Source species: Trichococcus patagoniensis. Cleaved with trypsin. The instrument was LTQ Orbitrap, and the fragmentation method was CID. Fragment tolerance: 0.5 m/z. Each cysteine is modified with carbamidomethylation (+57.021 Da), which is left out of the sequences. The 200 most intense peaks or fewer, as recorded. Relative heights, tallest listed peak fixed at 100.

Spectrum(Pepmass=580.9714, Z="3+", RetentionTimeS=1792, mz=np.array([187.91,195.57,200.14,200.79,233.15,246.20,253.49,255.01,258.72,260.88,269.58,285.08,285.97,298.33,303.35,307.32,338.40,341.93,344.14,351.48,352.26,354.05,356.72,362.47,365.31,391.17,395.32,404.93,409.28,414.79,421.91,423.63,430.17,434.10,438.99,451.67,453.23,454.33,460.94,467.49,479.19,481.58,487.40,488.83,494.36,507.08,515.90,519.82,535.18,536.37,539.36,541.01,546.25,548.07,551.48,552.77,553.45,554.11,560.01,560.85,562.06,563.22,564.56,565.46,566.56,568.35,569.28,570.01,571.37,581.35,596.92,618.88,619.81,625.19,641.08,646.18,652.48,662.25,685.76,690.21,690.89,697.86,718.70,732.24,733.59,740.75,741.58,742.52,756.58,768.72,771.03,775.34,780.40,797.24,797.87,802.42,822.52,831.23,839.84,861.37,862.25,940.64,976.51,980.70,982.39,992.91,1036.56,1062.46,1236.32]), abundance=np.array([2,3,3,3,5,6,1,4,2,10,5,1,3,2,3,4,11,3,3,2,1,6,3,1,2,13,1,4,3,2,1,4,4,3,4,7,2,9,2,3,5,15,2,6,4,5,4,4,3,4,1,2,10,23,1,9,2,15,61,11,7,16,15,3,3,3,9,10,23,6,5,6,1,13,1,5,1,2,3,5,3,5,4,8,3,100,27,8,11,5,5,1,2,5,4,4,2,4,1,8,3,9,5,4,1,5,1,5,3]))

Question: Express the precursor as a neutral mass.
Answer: It is 1739.892 Da, since (m/z − 1.00728) × 3 gives that value.

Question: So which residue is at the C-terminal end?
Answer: K = lysine.

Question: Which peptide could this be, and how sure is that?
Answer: M[Oxidation]ITVSNVSLQFSDRK [0.99]

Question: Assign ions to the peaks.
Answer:
ion	m/z
a2	233.15
b2	260.88
y2	303.35
b3-18	344.14
y6^2	391.17
b9^2	481.58
b5	548.07
y13-18^2 or y13-17^2	732.24
y13^2	740.75